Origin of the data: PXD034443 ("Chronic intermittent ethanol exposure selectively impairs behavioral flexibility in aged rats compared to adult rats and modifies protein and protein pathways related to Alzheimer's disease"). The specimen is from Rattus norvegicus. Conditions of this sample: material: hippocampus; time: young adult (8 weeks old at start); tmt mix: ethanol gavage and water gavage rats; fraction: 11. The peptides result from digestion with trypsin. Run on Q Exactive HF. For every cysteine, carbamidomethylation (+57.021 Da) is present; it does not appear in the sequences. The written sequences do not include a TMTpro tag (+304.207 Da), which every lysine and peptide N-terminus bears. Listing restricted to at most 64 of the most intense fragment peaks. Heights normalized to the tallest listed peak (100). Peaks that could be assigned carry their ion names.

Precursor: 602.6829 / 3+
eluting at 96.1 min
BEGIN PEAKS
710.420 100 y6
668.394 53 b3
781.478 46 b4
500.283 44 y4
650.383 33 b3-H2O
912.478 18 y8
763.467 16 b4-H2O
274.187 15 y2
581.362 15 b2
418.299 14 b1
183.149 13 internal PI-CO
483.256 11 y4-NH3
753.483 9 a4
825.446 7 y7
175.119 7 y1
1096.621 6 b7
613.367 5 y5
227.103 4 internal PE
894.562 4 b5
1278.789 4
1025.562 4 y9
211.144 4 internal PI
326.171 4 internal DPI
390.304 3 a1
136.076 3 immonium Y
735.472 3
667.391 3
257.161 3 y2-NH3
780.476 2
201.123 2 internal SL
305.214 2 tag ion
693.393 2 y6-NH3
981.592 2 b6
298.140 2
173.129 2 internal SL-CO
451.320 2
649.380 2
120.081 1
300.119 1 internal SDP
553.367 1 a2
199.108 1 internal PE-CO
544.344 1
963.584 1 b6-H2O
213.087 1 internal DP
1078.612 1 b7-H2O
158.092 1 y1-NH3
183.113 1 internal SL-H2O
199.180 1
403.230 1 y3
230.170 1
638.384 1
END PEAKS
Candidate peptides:
- LYSLLSDPIPEVR (firm, 99%)
Modifications: only the fixed ones
Bond coverage: 12 of 12
Protein's organism: Rattus norvegicus
Neutral mass: 1805.027 Da
Residues the ladder does not order: none